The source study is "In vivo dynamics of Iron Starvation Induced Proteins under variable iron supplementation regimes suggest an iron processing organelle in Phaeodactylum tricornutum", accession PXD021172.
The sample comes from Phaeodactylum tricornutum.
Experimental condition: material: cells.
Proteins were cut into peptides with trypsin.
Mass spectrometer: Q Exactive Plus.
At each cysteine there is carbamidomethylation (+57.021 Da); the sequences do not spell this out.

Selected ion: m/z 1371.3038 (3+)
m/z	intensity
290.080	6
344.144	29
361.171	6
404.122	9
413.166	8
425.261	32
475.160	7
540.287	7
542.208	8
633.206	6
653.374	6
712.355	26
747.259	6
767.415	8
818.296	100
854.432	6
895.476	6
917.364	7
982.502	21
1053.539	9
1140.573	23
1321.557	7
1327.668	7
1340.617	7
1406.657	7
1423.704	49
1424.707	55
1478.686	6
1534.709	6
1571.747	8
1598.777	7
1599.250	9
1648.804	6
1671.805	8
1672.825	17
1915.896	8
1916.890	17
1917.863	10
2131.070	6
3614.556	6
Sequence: [Acetyl]-TEACENAVLQYLSTSSDATIEDTFPWSASQNLDHLR
Est. probability: 90%
Alternative assignments: none
Error: +3.5 ppm; Source protein: Uncharacterized protein (PTTT1_LOCUS27616, A0A8J9SY17); Organism: Phaeodactylum tricornutum; Order not shown by the fragments: T1-A3, C4-N6, L9-Y11, L12-I20, E21-D22, T23-F24, P25-W26, H34-R36
Explained peaks: int(CE) 290.080, b_3 344.144, int(CEN) 404.122, y_3 425.261, int(ACEN) 475.160, y_4 540.287, y_5 653.374, y_12 2+ 712.355, b_6 747.259, y_6 767.415, b_7 818.296, y_7 895.476, b_8 917.364, y_8 982.502, y_9 1053.539, y_10 1140.573, b_11 1321.557, y_12 1423.704, y_12 iso1 1424.707, y_14 1671.805, y_16 1915.896, y_16 iso1 1916.890